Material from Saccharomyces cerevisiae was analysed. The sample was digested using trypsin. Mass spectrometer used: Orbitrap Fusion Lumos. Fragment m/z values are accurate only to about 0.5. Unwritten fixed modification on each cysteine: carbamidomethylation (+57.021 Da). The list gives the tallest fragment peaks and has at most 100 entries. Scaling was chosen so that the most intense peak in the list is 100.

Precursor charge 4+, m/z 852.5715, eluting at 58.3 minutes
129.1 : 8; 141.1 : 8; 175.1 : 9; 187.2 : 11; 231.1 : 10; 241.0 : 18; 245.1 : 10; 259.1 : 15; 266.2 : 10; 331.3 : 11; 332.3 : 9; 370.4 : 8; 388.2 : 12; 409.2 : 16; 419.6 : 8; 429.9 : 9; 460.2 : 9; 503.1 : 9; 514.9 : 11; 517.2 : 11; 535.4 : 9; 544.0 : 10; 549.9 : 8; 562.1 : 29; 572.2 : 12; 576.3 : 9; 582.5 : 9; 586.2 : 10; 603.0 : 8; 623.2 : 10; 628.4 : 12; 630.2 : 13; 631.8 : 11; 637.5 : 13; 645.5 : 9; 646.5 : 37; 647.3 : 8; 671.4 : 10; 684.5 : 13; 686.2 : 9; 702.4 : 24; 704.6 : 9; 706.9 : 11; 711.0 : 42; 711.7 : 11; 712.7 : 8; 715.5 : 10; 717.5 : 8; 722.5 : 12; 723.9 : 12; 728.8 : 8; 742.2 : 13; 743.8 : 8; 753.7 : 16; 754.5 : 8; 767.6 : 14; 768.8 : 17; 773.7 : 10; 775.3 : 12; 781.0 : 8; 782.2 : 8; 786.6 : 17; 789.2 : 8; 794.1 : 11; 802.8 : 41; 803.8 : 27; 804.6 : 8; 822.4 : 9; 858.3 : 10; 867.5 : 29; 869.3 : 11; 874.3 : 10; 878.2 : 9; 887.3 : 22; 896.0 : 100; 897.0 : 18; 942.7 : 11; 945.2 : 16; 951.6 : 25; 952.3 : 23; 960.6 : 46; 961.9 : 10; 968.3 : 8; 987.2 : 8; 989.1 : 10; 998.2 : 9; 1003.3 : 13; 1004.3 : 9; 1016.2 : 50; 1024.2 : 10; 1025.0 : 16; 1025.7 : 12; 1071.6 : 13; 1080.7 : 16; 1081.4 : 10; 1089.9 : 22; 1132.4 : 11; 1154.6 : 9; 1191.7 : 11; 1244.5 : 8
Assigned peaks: y(1) at 175.1; y(2) or b(3) at 331.3; y(3) at 460.2; y(10)^2+ at 646.5; y(11)^2+ at 711.0; y(6) at 775.3; b(14)^2+ at 789.2; b(8) at 874.3; y(15)-H3PO4^2+ at 896.0; y(15)^2+ or b(17)-H3PO4^2+ at 945.2; y(16)-H3PO4^2+ at 960.6; b(9) at 1003.3; b(9) M+1 at 1004.3; b(10) at 1132.4; b(11)-NH3 at 1244.5
Candidate: SKDAQDNDEEEEEGES[+79.9663]DEEEEEGEEERR
Est. probability: 0.98
PTMs: phosphorylation on S16
Explained intensity: 24%
Backbone bonds with an ion: 9 of 27
Protein: Transcription initiation factor TFIID subunit 2 (TAF2, P23255)
Protein positions: 303-330